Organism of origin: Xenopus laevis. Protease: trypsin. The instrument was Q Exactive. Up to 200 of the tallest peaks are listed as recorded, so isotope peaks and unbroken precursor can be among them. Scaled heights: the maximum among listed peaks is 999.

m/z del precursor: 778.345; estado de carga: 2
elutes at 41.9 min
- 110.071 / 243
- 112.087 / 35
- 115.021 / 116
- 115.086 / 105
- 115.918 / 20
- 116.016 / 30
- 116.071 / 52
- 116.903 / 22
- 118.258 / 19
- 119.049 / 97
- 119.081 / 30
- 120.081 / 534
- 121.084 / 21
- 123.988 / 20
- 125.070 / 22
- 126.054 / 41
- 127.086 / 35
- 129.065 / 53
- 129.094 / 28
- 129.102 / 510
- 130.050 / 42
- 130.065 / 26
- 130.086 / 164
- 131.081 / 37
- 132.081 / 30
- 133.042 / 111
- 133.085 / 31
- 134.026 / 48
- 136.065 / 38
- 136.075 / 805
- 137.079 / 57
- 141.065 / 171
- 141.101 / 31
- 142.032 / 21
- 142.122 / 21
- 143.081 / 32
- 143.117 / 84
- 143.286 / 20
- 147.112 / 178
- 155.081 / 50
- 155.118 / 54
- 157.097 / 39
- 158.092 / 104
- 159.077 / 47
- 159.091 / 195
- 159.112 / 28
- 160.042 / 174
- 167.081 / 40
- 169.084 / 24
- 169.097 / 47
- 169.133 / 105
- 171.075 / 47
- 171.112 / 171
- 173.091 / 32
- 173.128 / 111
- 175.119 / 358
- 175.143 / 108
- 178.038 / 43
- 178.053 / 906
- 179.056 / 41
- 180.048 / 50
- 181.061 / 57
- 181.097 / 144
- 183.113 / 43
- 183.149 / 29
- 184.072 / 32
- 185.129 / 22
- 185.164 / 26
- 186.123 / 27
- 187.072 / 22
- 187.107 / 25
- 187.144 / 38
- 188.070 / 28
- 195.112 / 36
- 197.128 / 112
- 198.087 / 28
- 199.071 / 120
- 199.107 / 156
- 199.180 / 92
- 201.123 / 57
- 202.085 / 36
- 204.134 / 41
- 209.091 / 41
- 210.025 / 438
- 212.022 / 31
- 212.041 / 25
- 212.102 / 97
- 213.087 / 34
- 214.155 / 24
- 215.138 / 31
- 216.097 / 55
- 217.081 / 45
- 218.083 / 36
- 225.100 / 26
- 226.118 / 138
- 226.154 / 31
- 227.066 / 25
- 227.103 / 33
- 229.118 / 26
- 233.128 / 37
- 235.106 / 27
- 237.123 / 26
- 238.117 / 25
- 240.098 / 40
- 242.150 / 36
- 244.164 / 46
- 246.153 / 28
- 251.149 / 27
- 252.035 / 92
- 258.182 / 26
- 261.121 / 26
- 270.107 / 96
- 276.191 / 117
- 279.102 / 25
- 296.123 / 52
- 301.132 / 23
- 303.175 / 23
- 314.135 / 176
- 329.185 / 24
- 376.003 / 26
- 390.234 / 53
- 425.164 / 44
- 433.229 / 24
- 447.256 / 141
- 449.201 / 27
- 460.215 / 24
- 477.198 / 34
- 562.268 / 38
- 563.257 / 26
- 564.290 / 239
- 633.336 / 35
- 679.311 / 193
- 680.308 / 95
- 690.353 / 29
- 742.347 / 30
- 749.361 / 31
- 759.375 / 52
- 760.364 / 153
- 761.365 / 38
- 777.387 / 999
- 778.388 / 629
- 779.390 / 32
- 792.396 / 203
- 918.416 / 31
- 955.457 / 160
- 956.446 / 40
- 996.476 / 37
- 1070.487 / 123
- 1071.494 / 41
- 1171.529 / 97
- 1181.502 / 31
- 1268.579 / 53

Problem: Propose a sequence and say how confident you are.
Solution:
1. ASEPTDYLDNFQR	very likely, 90%

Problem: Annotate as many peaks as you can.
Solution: 175.119 [y(1) +R] | 303.175 [y(2) +Q] | 564.290 [y(4) +NF] | 679.311 [y(5) +D] | 792.396 [y(6) +L] | 955.457 [y(7) +Y] | 1070.487 [y(8) +D] | 1171.529 [y(9) +T] | 1268.579 [y(10) +P] | 159.077 [b(2) +AS] | 158.092 [y(1)-NH3] | 141.065 [b(2)-H2O] | 270.107 [b(3)-H2O] | 131.081 [a(2)] | 296.123 [int. SEP-H2O] | 314.135 [int. SEP] | 477.198 [int. PTDY] | 112.087 [immonium R-NH3] | 120.081 [immonium F] | 136.075 [immonium Y] | 121.084 [immonium F isotope] | 137.079 [immonium Y isotope] | 1071.494 [y(8) isotope]

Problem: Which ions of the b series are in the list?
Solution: b2.